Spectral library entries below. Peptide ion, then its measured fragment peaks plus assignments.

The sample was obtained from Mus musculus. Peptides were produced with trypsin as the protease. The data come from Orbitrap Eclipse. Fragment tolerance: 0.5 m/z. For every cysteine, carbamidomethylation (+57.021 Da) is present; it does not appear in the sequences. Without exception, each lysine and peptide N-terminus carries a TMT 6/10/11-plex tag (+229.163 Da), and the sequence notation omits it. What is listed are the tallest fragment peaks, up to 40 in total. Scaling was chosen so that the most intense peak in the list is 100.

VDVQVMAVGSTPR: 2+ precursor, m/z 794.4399
- 230.2|100
- 372.2|94
- 301.2|86 a1
- 576.4|81
- 519.3|67
- 689.4|49
- 344.3|38 y7(2+)
- 273.1|36
- 661.4|32
- 491.3|27
- 444.3|26 b2
- 671.4|19 b4
- 1144.6|17 y11
- 770.4|15 b5
- 972.4|14 b7
- 776.4|13
- 707.4|11
- 255.1|10 y2-NH3
- 1259.6|10 y12
- 543.5|8 b3
- 272.1|8 y2
- 231.2|8
- 730.3|7
- 329.1|7 b1
- 1045.5|6 y10
- 343.2|6
- 248.2|6
- 901.4|6 b6
- 376.3|6
- 302.0|6
- 718.4|5
- 373.2|5
- 529.2|5
- 1071.7|5 b8
- 386.0|5
- 409.3|5
- 577.8|5
- 797.2|5
- 555.2|5
- 219.2|5
Est. probability: 0.99